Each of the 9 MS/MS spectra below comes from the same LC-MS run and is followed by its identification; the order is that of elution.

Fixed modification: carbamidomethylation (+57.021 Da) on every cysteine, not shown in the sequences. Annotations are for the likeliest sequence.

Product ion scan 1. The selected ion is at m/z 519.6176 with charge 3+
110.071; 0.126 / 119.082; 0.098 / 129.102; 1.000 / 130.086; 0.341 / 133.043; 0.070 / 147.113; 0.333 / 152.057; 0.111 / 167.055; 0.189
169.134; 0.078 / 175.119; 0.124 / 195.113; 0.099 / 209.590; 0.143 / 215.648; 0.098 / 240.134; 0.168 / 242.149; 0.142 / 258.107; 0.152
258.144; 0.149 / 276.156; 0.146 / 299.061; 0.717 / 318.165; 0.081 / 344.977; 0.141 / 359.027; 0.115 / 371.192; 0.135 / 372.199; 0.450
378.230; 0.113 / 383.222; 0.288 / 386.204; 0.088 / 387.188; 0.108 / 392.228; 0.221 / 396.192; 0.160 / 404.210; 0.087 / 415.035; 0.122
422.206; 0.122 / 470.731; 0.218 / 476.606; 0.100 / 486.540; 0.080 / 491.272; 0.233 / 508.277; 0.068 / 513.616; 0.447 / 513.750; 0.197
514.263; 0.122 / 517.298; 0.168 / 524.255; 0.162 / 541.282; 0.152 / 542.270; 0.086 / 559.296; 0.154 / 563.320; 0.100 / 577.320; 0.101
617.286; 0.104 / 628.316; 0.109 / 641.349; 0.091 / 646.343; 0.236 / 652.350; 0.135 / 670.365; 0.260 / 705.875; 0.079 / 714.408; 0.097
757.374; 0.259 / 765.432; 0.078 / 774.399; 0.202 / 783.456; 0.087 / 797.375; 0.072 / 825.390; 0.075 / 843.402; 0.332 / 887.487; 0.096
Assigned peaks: y1 at 147.113, y2 at 276.156, y3 at 404.210, y4 at 517.298, y5 at 646.343, y6 at 774.399, y7 at 887.487, y12^2+ at 714.408, y12^3+ at 476.606, b3 at 258.107, b5 at 542.270, b6 at 670.365, b7 at 783.456, b7^2+ at 392.228, b10^2+ at 577.320, b11^2+ at 641.349, b12^2+ at 705.875, y1-H2O at 129.102, y1-NH3 at 130.086, y2-H2O at 258.144, y3-H2O at 386.204, y3-NH3 at 387.188, y6-NH3 at 757.374, y9-H2O^2+ at 563.320, b5-H2O at 524.255, b6-H2O at 652.350, b7-H2O at 765.432, b7-H2O^2+ at 383.222, prec-H2O^3+ at 513.616, int LQ at 242.149, int LQE at 371.192
Possible identities:
* EGARQKLQELQEK - high, 99%
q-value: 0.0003 | Order taken from the database: G2-A3, R4-Q5

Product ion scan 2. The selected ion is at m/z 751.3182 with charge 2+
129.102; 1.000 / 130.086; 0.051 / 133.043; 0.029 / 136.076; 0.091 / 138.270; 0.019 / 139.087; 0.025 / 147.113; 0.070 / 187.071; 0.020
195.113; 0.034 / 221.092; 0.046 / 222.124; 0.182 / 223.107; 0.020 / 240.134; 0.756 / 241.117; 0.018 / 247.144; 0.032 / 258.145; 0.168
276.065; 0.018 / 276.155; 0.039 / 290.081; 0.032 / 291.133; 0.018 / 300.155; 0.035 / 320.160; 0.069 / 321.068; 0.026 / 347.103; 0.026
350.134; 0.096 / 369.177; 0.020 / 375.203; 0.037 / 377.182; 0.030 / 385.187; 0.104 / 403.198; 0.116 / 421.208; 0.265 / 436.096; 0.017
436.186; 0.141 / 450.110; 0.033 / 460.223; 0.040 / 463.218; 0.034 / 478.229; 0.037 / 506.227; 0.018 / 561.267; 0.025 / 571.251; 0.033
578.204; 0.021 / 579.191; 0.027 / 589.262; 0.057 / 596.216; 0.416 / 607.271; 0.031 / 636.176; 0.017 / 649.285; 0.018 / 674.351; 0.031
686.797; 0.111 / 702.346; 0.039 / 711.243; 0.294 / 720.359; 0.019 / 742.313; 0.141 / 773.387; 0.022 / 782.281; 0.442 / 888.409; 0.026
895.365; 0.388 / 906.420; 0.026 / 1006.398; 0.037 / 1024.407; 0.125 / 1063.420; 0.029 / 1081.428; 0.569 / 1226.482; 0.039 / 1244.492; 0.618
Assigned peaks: y1 at 147.113, y2 at 276.155, y3 at 436.186, y4 at 596.216, y5 at 711.243, y6 at 782.281, y7 at 895.365, y8 at 1024.407, y9 at 1081.428, y10 at 1244.492, y11^2+ at 686.797, b2 at 258.145, b3 at 421.208, b4 at 478.229, b5 at 607.271, b6 at 720.359, b8 at 906.420, b10 at 1226.482, y1-H2O at 129.102, y1-NH3 at 130.086, y4-H2O at 578.204, y4-NH3 at 579.191, y8-H2O at 1006.398, y9-H2O at 1063.420, b2-H2O at 240.134, b2-NH3 at 241.117, b3-H2O at 403.198, b4-H2O at 460.223, b5-H2O at 589.262, b6-H2O at 702.346, b7-H2O at 773.387, b8-H2O at 888.409, prec-H2O^2+ at 742.313, int GE at 187.071, int YG at 221.092, int DC at 276.065, int CE at 290.081, int GEL at 300.155, int CC at 321.068, int ADC at 347.103, int YGE at 350.134, int DCC at 436.096, int CCE at 450.110, int YGEL at 463.218, immonium C(cam) at 133.043, immonium Y at 136.076
Possible identities:
* EKYGELADCCEK - high, 99%
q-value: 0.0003 | Order taken from the database: none

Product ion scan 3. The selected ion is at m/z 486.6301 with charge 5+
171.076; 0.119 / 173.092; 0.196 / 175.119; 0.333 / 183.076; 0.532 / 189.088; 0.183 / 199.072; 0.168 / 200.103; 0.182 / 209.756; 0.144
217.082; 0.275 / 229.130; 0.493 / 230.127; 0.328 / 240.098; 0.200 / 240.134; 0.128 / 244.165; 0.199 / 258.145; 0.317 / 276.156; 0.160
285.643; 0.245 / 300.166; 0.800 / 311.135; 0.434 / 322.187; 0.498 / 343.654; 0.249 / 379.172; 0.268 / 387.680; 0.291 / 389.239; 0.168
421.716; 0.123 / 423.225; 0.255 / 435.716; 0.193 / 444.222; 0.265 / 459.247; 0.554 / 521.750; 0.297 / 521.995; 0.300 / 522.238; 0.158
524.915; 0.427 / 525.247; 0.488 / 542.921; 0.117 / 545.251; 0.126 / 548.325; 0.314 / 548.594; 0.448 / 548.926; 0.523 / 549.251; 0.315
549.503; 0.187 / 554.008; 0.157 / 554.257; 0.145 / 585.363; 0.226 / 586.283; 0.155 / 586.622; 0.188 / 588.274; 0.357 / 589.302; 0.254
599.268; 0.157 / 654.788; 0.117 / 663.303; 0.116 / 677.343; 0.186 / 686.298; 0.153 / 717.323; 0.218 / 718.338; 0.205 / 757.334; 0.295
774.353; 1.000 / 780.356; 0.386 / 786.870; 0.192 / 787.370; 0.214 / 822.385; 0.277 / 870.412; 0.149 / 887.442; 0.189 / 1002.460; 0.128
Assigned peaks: y1 at 175.119, y2 at 322.187, y3 at 459.247, y3^2+ at 230.127, y6 at 774.353, y6^2+ at 387.680, y7 at 887.442, y7^2+ at 444.222, y8 at 1002.460, y11^2+ at 718.338, y12^2+ at 786.870, y12^3+ at 524.915, y13^2+ at 822.385, y13^3+ at 548.594, y14^3+ at 586.283, y4-H2O^2+ at 285.643, y7-NH3 at 870.412, b2-H2O at 183.076, b3-H2O at 311.135, a2 at 173.092, int SE-CO at 189.088, int SE-H2O at 199.072, int AQ at 200.103, int SE at 217.082, y12^3+ isotope at 525.247, y13^3+ isotope at 548.926, y14^3+ isotope at 586.622, y12^2+ isotope at 787.370
Possible identities:
* EAQQSEIAHRYNDLGEEHFR - high, 99%
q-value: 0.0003 | Order taken from the database: E1-E6, R10-N12, G15-E17

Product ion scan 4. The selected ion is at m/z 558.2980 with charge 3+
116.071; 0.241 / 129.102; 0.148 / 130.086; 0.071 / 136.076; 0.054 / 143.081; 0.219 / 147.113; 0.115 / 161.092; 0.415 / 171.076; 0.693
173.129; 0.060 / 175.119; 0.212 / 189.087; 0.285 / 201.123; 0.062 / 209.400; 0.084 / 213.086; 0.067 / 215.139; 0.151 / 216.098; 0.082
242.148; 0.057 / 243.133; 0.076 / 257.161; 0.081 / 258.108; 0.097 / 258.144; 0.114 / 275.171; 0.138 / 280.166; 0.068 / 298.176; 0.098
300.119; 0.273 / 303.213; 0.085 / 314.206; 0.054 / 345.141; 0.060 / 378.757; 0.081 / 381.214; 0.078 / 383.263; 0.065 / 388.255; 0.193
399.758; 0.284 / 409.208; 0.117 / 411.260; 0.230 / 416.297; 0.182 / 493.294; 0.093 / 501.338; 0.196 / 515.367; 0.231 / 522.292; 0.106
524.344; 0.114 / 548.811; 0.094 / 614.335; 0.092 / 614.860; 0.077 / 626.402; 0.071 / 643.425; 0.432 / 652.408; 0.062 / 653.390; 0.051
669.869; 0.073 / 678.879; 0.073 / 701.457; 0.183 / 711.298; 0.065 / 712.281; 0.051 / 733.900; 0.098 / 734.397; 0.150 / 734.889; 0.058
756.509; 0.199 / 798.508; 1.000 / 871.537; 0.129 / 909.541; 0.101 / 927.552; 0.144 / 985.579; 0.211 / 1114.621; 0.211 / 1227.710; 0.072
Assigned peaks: y1 at 175.119, y2 at 303.213, y3 at 416.297, y4 at 515.367, y5 at 643.425, y6 at 756.509, y6^2+ at 378.757, y7 at 871.537, y8 at 985.579, y8^2+ at 493.294, y9 at 1114.621, y10 at 1227.710, y11^2+ at 678.879, b2 at 189.087, y5-NH3 at 626.402, y9-H2O^2+ at 548.811, y11-H2O^2+ at 669.869, y12-H2O^2+ at 733.900, y12-NH3^2+ at 734.397, b2-H2O at 171.076, b3-NH3 at 300.119, a2 at 161.092, int EI-CO at 215.139, int SQ at 216.098, int IQ at 242.148, int EI at 243.133, int QE at 258.108, int SQE at 345.141
Possible identities:
* TSQEIENDIQVLKR - high, 99%
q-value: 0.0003 | Order taken from the database: T1-S2

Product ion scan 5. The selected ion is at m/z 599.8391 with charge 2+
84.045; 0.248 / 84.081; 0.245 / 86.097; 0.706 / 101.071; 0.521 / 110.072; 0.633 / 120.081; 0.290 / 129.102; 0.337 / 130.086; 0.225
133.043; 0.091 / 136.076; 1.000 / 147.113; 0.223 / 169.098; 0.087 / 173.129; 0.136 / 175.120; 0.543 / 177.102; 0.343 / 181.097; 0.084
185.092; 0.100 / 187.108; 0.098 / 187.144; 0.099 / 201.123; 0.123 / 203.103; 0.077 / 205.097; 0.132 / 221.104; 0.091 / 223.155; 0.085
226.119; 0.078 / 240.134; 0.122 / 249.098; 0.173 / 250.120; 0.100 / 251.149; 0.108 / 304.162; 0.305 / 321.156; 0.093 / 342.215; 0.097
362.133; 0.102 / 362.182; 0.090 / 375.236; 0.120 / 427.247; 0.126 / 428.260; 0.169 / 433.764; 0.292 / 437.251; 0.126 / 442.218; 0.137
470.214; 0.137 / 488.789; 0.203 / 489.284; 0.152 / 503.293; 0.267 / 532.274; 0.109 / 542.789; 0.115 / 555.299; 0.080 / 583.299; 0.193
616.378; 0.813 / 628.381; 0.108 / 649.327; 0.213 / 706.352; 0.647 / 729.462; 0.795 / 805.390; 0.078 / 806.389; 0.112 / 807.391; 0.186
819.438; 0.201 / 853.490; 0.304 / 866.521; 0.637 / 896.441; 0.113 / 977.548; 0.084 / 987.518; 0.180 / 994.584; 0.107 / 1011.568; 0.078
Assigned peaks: y1 at 175.120, y3 at 375.236, y4 at 503.293, y5 at 616.378, y6 at 729.462, y7 at 866.521, y7^2+ at 433.764, y8 at 994.584, b2 at 205.097, b4 at 470.214, b5 at 583.299, y8-NH3 at 977.548, y8-H2O^2+ at 488.789, y8-NH3^2+ at 489.284, a2 at 177.102, a4 at 442.218, int TV-CO at 173.129, int TV at 201.123, int HL-CO at 223.155, int HL at 251.149, immonium Q-NH3 at 84.045, immonium L/I at 86.097, immonium Q at 101.071, immonium H at 110.072, immonium F at 120.081
Possible identities:
* GFQHLLQTVR - high, 99%
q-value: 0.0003 | Order taken from the database: G1-F2, T8-V9

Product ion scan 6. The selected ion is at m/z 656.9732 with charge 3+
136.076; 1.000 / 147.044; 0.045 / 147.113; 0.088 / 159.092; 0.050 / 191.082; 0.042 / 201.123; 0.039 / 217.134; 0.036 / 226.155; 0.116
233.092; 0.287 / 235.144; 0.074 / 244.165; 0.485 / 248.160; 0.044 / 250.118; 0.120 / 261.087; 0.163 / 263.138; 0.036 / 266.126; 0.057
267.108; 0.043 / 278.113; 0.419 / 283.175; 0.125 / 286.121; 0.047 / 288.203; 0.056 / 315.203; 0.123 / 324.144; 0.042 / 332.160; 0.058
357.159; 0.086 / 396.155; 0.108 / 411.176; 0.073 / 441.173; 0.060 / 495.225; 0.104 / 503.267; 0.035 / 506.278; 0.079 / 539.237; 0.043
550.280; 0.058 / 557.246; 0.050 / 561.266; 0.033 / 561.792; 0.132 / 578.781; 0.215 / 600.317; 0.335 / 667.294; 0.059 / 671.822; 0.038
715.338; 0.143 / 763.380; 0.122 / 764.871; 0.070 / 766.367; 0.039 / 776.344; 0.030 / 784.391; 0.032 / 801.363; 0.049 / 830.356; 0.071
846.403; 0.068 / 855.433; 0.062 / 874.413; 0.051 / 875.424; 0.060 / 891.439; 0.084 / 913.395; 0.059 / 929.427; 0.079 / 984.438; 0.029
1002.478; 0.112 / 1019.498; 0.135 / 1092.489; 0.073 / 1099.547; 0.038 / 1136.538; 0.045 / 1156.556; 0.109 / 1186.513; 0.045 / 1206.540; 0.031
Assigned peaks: y1 at 147.113, y2 at 244.165, y3 at 315.203, y5 at 503.267, y6 at 600.317, y7 at 763.380, y8 at 891.439, y9 at 1019.498, y10 at 1156.556, y10^2+ at 578.781, y11^2+ at 671.822, y12^2+ at 715.338, y13^2+ at 764.871, y14^2+ at 846.403, b2 at 278.113, b3 at 441.173, b9 at 1206.540, y2-H2O at 226.155, y8-NH3 at 874.413, y9-NH3 at 1002.478, b2-NH3 at 261.087, a2 at 250.118, int YV-CO at 235.144, int YV at 263.138, int HQ at 266.126, int PGM at 286.121, int WH at 324.144, int PGMA at 357.159, int SWH at 411.176, int SWHQ at 539.237, int HQQY at 557.246, immonium Y at 136.076, immonium W at 159.092
Possible identities:
* YNYVSWHQQYPGMAPK - high, 99%
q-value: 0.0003 | Order taken from the database: Y1-N2, G12-M13

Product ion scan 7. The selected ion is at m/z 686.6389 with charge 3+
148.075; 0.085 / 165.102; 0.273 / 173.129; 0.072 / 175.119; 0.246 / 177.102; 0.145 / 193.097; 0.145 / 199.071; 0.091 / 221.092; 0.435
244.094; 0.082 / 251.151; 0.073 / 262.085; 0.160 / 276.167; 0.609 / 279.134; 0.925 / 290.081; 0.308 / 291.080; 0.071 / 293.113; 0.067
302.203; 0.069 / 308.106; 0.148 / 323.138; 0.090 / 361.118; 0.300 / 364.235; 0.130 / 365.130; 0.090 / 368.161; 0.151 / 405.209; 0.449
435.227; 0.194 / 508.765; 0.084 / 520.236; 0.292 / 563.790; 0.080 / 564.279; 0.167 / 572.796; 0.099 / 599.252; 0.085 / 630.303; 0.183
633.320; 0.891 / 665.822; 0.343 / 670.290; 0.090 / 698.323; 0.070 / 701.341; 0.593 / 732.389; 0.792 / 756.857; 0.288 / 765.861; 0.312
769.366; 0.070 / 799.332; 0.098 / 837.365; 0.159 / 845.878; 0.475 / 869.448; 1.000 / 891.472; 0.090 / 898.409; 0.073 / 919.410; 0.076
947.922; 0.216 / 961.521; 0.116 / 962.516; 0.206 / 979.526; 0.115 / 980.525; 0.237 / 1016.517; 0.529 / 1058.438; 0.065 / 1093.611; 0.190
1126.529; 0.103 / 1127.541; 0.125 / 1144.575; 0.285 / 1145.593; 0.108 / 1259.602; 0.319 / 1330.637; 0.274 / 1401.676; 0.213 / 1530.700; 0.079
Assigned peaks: y1 at 175.119, y2 at 276.167, y3 at 405.209, y4 at 520.236, y5 at 633.320, y6 at 732.389, y7 at 869.448, y7^2+ at 435.227, y8 at 1016.517, y8^2+ at 508.765, y9 at 1144.575, y9^2+ at 572.796, y10 at 1259.602, y10^2+ at 630.303, y11 at 1330.637, y11^2+ at 665.822, y12 at 1401.676, y12^2+ at 701.341, y13^2+ at 765.861, y14^2+ at 845.878, y15^2+ at 919.410, y16^2+ at 947.922, b2 at 221.092, b3 at 368.161, y9-NH3 at 1127.541, y9-H2O^2+ at 563.790, y9-NH3^2+ at 564.279, y13-H2O^2+ at 756.857, y14-NH3^2+ at 837.365, a2 at 193.097, int DQ at 244.094, int CE-CO at 262.085, int CE at 290.081, int FC at 308.106, int CEA at 361.118, int GFC at 365.130
Possible identities:
* YGFCEAADQFHVLDETR - high, 99%
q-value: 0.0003 | Order taken from the database: none

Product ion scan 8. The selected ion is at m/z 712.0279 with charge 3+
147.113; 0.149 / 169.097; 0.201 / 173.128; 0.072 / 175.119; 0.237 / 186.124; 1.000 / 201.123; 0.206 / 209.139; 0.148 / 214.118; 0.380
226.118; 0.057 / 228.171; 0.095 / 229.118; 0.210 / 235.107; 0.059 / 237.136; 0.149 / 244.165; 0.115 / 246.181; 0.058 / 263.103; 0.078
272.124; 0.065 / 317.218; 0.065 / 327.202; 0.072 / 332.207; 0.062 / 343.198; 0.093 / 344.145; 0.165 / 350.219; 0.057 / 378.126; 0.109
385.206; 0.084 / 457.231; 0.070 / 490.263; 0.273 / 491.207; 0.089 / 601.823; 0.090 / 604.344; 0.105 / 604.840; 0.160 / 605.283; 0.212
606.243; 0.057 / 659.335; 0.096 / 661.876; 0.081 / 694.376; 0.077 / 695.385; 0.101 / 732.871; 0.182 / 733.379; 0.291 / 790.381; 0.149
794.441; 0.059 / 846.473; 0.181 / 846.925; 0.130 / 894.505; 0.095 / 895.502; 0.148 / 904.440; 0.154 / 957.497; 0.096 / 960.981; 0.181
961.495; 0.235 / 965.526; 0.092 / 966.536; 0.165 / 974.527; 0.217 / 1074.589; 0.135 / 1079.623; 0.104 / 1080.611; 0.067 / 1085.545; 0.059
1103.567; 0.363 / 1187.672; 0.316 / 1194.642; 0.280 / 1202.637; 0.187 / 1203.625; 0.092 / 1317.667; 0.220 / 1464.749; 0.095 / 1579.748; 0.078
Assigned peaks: y1 at 175.119, y4 at 490.263, y5 at 605.283, y6 at 733.379, y7 at 846.473, y8 at 974.527, y9 at 1103.567, y10 at 1202.637, y10^2+ at 601.823, y11 at 1317.667, y11^2+ at 659.335, y12^2+ at 732.871, y13 at 1579.748, y13^2+ at 790.381, y14^2+ at 846.925, y15^2+ at 904.440, y16^2+ at 960.981, b2 at 214.118, b3 at 327.202, y8-NH3 at 957.497, a2 at 186.124, int SI-CO at 173.128, int SI at 201.123, int LD at 229.118, int DF-CO at 235.107, int DF at 263.103, int DLD at 344.145, int LDLD at 457.231
Possible identities:
* NVLDLDFDVEQLKDSIDR - high, 99%
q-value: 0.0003 | Order taken from the database: N1-V2, S15-D17
Apparently also in the isolation window: VKDLATVYVDAVK/2 at m/z 710.90, with y1 at 147.113, b2 at 228.171, y2 at 246.181, y3 at 317.218, b3 at 343.198, y6 at 694.376, y9 at 965.526

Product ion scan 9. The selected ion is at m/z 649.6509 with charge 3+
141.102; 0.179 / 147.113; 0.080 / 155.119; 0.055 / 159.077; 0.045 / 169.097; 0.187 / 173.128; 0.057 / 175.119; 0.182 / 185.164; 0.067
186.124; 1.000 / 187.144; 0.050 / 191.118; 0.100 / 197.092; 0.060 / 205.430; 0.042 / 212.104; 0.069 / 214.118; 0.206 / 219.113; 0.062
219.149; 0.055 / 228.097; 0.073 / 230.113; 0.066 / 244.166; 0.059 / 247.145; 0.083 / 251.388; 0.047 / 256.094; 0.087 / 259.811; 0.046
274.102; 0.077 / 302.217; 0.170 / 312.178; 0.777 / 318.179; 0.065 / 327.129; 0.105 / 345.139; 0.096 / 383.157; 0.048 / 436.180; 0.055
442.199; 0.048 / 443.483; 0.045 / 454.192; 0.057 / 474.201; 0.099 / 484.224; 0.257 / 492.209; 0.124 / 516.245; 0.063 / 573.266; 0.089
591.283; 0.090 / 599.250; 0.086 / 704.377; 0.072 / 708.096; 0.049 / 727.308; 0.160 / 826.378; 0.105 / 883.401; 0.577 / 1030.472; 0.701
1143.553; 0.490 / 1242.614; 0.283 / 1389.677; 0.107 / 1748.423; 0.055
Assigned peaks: y1 at 175.119, y2 at 312.178, y4 at 484.224, y5 at 599.250, y6 at 727.308, y7 at 826.378, y8 at 883.401, y8^2+ at 442.199, y9 at 1030.472, y10 at 1143.553, y11 at 1242.614, y12 at 1389.677, b2 at 214.118, b2-NH3 at 197.092, a2 at 186.124, int GT at 159.077, int AF-CO at 191.118, int GTA-H2O at 212.104, int AF at 219.113, int FV-CO at 219.149, int GTA at 230.113, int FV at 247.145, int DGT-H2O at 256.094, int DGT at 274.102, int AFV at 318.179, int DGTA at 345.139
Possible identities:
* NVDGTAFVIFGVQDGDHR - high, 99%
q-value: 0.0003 | Order taken from the database: N1-V2, D3-A6, G15-D16

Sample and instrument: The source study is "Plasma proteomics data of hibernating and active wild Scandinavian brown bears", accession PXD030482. The origin of the sample is Ursus arctos arctos. Sample conditions: material: blood plasma (EDTA); extract: 50K MWCO filter permeate. Proteins were digested with trypsin. Fragmentation by HCD; spectra measured on Q Exactive HF.